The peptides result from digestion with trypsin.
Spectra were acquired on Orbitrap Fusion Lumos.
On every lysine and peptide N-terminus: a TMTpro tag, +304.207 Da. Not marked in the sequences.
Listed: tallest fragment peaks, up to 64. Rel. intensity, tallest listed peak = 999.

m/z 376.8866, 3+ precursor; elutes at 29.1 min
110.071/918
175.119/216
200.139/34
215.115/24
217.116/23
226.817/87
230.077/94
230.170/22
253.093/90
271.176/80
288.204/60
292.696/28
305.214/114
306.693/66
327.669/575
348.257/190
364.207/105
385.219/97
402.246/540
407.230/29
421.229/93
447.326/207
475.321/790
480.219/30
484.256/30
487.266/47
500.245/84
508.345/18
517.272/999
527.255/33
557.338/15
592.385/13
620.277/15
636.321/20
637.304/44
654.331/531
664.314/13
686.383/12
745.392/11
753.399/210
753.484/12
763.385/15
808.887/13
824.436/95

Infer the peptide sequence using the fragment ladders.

Precursor: m/z 376.8866; charge: 3+; neutral mass: 1127.638 Da.

y-ion ladder, read starting at the C-terminus, from H2O plus a proton (19.018):
y1 175.119: +156.101 = R
y2 288.204: +113.085 = L/I
y3 402.246: +114.042 = N
y4 517.272: +115.026 = D
y5 654.331: +137.059 = H
y6 753.399: +99.068 = V
Remainder from the last y ion to MH+: 375.25 = A with the terminal +304.21

The peptide matched here is AVHDNLR; its mass is calculated as 1127.637 Da. The steps do not tell L from I, so the letters chosen there are not shown by the ladders.

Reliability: 0.99
Annotated peaks: 175.12 y1, 288.20 y2, 402.25 y3, 517.27 y4, 654.33 y5, 327.67 y5^2, 753.40 y6, 475.32 b2, 306.69 b3^2, 364.21 b4^2, 421.23 b5^2, 271.18 y2-NH3, 385.22 y3-NH3, 500.25 y4-NH3, 636.32 y5-H2O, 637.30 y5-NH3, 348.26 a1, 447.33 a2, 230.08 internal DN, 253.09 internal HD, 480.22 internal HDNL, 110.07 imm H, 305.21 intact tag